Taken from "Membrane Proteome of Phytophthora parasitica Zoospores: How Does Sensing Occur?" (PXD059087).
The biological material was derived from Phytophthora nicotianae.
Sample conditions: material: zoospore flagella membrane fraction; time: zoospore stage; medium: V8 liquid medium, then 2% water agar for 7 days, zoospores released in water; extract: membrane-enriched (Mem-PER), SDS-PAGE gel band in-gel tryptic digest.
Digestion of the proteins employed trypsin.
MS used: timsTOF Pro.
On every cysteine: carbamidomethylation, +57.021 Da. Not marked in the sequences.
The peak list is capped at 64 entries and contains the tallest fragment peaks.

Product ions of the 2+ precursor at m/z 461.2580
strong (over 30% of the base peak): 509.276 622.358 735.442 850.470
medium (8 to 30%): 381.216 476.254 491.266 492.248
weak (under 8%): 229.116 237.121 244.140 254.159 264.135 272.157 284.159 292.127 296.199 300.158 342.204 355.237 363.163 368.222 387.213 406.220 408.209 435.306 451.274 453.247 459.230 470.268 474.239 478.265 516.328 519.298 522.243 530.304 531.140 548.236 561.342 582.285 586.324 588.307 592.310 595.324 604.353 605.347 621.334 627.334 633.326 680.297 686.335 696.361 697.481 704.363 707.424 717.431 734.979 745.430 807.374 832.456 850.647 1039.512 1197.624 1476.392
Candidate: ADLIQYAK
Estimated confidence: 99%
Formula: C42H68N10O13 | Calculated monoisotopic mass: 920.4967 Da | Explained intensity: 80% | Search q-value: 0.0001 | Residues whose order the peaks leave open: A7-K8
Labelled peaks: 381.216 -> y3, 509.276 -> y4, 622.358 -> y5, 735.442 -> y6, 368.222 -> y6^2, 850.470 -> y7, 300.158 -> b3, 704.363 -> b6, 491.266 -> y4-H2O, 492.248 -> y4-NH3, 832.456 -> y7-H2O, 272.157 -> a3, 342.204 -> internal DLI, 355.237 -> internal LIQ, 476.254 -> internal IQYA